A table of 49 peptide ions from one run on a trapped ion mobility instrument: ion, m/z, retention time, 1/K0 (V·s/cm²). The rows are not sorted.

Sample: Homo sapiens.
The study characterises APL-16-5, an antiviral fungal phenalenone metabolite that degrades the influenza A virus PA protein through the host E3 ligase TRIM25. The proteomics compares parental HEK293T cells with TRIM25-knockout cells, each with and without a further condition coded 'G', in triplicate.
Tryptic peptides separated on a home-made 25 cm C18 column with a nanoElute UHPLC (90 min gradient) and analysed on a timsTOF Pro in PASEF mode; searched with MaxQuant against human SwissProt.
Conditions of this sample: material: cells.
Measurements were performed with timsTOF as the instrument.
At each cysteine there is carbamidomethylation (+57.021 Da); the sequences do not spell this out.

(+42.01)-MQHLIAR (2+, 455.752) RT 13.5 min; 1/K0 = 0.815
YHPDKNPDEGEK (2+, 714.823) RT 6.6 min; 1/K0 = 0.945
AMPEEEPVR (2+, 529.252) RT 15.4 min; 1/K0 = 0.840
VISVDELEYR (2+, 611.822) RT 45.1 min; 1/K0 = 0.944
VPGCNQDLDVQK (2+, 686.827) RT 16.9 min; 1/K0 = 0.975
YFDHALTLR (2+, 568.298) RT 35.0 min; 1/K0 = 0.927
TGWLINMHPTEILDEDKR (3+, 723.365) RT 60.7 min; 1/K0 = 0.966
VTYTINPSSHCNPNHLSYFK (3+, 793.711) RT 34.5 min; 1/K0 = 0.981
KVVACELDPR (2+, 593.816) RT 15.9 min; 1/K0 = 0.950
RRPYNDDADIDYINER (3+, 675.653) RT 24.3 min; 1/K0 = 0.895
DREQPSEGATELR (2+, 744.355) RT 10.9 min; 1/K0 = 1.014
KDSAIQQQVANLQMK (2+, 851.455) RT 33.2 min; 1/K0 = 1.081
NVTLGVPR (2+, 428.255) RT 28.1 min; 1/K0 = 0.787
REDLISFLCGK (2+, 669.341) RT 60.0 min; 1/K0 = 0.960
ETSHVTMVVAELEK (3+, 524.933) RT 42.7 min; 1/K0 = 0.787
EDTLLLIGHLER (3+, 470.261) RT 57.4 min; 1/K0 = 0.813
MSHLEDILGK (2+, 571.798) RT 36.8 min; 1/K0 = 0.933
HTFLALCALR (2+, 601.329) RT 48.6 min; 1/K0 = 0.953
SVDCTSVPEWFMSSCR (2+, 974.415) RT 63.9 min; 1/K0 = 1.127
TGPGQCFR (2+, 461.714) RT 10.9 min; 1/K0 = 0.793
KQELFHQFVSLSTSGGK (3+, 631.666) RT 43.0 min; 1/K0 = 0.850
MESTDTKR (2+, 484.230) RT 2.0 min; 1/K0 = 0.811
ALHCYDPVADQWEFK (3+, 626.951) RT 49.0 min; 1/K0 = 0.856
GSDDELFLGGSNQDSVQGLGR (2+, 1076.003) RT 54.3 min; 1/K0 = 1.208
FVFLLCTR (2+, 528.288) RT 66.1 min; 1/K0 = 0.872
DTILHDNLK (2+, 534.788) RT 21.8 min; 1/K0 = 0.884
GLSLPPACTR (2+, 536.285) RT 31.2 min; 1/K0 = 0.875
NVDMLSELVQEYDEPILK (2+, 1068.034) RT 85.4 min; 1/K0 = 1.227
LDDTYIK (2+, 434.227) RT 20.9 min; 1/K0 = 0.809
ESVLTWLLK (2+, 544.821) RT 80.8 min; 1/K0 = 0.858
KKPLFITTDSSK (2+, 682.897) RT 14.3 min; 1/K0 = 0.982
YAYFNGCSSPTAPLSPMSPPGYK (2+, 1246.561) RT 62.4 min; 1/K0 = 1.305
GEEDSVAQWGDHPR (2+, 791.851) RT 21.5 min; 1/K0 = 1.092
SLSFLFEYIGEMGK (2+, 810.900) RT 88.1 min; 1/K0 = 1.064
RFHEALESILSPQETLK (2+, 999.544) RT 49.9 min; 1/K0 = 1.211
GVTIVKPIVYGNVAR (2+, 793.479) RT 41.6 min; 1/K0 = 1.099
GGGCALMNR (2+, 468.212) RT 12.8 min; 1/K0 = 0.820
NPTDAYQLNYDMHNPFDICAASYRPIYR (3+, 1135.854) RT 66.7 min; 1/K0 = 1.230
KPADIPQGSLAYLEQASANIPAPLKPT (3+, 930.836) RT 76.6 min; 1/K0 = 1.050
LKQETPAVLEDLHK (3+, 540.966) RT 30.9 min; 1/K0 = 0.859
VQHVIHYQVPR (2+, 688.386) RT 15.8 min; 1/K0 = 1.000
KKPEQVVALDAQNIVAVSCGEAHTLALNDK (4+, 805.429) RT 58.7 min; 1/K0 = 1.039
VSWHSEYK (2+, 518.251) RT 12.8 min; 1/K0 = 0.875
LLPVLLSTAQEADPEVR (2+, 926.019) RT 69.8 min; 1/K0 = 1.202
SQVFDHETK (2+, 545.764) RT 8.0 min; 1/K0 = 0.890
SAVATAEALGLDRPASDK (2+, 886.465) RT 35.6 min; 1/K0 = 1.154
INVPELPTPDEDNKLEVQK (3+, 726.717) RT 50.4 min; 1/K0 = 0.975
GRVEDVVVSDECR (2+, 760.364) RT 18.1 min; 1/K0 = 1.016
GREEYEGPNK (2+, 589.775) RT 7.1 min; 1/K0 = 0.897